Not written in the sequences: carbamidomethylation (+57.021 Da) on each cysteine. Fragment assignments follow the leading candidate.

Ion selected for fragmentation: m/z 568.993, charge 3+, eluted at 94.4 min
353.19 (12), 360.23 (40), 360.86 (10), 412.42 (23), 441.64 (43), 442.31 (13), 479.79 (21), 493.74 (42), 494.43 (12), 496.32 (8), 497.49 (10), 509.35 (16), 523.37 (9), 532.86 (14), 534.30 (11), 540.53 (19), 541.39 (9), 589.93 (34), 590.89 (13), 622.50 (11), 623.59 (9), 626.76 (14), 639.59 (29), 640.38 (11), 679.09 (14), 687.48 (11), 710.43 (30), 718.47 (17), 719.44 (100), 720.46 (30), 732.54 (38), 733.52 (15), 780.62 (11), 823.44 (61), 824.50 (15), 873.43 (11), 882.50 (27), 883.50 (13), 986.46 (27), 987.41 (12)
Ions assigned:
509.35,y5
622.50,y6
719.44,y7
360.23,y7++
882.50,y8
441.64,y8++
710.43,b6
823.44,b7
412.42,b7++
986.46,b8
493.74,b8++
720.46,y7 M+1
824.50,b7 M+1
883.50,y8 M+1
987.41,b8 M+1
Hits:
- YHPQALIYPLTVASK[Label:2H(4)] [fairly confident]
Theoretical neutral mass: 1703.9548 Da
Cleavages seen: 5 of 14
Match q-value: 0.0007
Taxon: Homo sapiens
Order not fixed by the main ion series: Y1-L6, T11-K15

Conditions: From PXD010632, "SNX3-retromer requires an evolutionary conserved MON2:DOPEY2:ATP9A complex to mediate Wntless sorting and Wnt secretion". Organism: Homo sapiens. SILAC-labelled (light/medium/heavy) RPE-1 cells lysed in NP40 buffer; GFP nanotrap immunoisolation; pooled beads eluted in LDS buffer; SDS-PAGE separation; LC-MS/MS on LTQ Orbitrap Velos. Conditions of this sample: strain: RPE-1; material: cell lysate; extract: GFP nanotrap immunoprecipitation; silac channels: GFP (light), GFP-SNX3 (medium), GFP-SNX12 (heavy). Protease used: trypsin. Instrument used: LTQ Orbitrap Velos. Fragmentation used: CID. MS2 resolution: low (0.5 m/z tolerance).